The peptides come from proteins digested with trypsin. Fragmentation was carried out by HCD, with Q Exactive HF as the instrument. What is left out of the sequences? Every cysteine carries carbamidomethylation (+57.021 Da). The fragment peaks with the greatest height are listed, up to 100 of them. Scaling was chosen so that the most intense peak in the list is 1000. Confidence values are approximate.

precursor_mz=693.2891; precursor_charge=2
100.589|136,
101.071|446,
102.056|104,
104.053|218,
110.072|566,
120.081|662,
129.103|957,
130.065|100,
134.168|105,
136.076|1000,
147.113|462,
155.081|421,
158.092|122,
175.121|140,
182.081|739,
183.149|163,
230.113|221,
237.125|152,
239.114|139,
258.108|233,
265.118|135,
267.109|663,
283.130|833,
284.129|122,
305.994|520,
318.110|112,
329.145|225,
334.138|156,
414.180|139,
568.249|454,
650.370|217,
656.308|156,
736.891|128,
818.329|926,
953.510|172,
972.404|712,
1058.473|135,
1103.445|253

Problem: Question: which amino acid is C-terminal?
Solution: Tyrosine, i.e. Y.

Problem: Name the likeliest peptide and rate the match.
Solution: HEFTTSDPGMTY
Probability: 0.99

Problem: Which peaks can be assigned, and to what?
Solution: 182.08 y_1+ +Y; 283.13 y_2+ +T; 568.25 y_5+ +PGM; 267.11 b_2+ +HE; 414.18 b_3+ +F; 818.33 b_7+; 972.40 b_9+ +PG; 1103.45 b_10+ +M; 265.12 y_2-H2O+; 239.11 a_2+; 155.08 int(PG); 102.06 E immonium; 104.05 M immonium; 110.07 H immonium; 120.08 F immonium; 136.08 Y immonium

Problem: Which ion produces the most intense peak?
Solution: m/z 136.076: Y immonium, the immonium ion of tyrosine.

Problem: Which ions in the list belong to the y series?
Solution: y1, y2 and y5.

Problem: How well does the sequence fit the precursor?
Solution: Error in ppm: +2.2 (calculated m/z 693.2875).

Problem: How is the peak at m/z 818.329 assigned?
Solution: It is b_7+ at m/z 818.329: the first 7 residues (HEFTTSD), charge 1+.